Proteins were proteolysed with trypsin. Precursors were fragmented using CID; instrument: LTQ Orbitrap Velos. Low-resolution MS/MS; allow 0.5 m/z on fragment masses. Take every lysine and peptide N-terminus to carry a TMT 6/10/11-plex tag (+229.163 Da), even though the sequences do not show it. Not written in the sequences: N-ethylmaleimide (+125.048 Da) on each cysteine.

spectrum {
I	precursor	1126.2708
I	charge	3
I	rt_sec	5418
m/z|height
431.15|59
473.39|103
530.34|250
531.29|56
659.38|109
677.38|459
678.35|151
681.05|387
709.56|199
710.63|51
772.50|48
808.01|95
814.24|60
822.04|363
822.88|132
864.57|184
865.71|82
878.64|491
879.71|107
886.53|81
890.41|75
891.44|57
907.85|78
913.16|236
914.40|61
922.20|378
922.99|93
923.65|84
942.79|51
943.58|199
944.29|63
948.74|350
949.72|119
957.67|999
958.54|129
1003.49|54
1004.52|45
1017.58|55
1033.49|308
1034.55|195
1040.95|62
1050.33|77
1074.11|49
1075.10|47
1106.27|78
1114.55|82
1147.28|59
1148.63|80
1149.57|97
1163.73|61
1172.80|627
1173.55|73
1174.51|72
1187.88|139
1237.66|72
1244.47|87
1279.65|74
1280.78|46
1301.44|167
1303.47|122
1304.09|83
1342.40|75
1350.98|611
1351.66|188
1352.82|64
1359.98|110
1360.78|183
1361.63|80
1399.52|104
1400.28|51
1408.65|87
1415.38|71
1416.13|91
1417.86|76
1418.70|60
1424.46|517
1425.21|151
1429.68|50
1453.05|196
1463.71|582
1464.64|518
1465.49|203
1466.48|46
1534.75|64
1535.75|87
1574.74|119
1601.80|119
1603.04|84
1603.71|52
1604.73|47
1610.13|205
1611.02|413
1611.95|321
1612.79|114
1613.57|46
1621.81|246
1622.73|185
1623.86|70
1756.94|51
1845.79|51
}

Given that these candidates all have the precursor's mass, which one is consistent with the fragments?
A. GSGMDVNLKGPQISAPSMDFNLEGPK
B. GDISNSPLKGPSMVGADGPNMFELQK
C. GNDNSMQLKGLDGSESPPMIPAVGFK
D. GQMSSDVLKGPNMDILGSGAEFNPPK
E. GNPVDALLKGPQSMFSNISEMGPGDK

A, which is GSGMDVNLKGPQISAPSMDFNLEGPK. Series b and y, matched ions: 33 for A, 3 for B, 2 for C, 5 for D and 2 for E.

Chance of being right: 99%
Annotation: {"957.67": "b15++", "1172.80": "b19++", "1350.98": "y21++", "1463.71": "y11", "1464.64": "y11 isotope", "1424.46": "b23++", "878.64": "b13++", "677.38": "b5", "681.05": "b9++", "922.20": "b14++", "822.04": "b12++", "948.74": "b15-H2O++", "1033.49": "y7", "530.34": "y3", "1621.81": "y13", "913.16": "b14-H2O++", "709.56": "b10++", "1453.05": "b24++", "1034.55": "y7 isotope", "1622.73": "y13 isotope", "1360.78": "b9", "1301.44": "y20++", "678.35": "b5 isotope", "1187.88": "y18++", "1303.47": "b21++", "1359.98": "b22++", "659.38": "y4", "473.39": "y2", "1244.47": "y19++", "1408.65": "y22++", "886.53": "y6", "1148.63": "y8", "1361.63": "b9 isotope", "1106.27": "b18-H2O++", "1417.86": "b10", "890.41": "b7", "1279.65": "y9", "1415.38": "b23-H2O++", "1534.75": "y12", "1163.73": "b19-H2O++", "1418.70": "b10 isotope", "431.15": "b3", "531.29": "y3 isotope", "1003.49": "b8", "772.50": "y5", "1280.78": "y9 isotope"}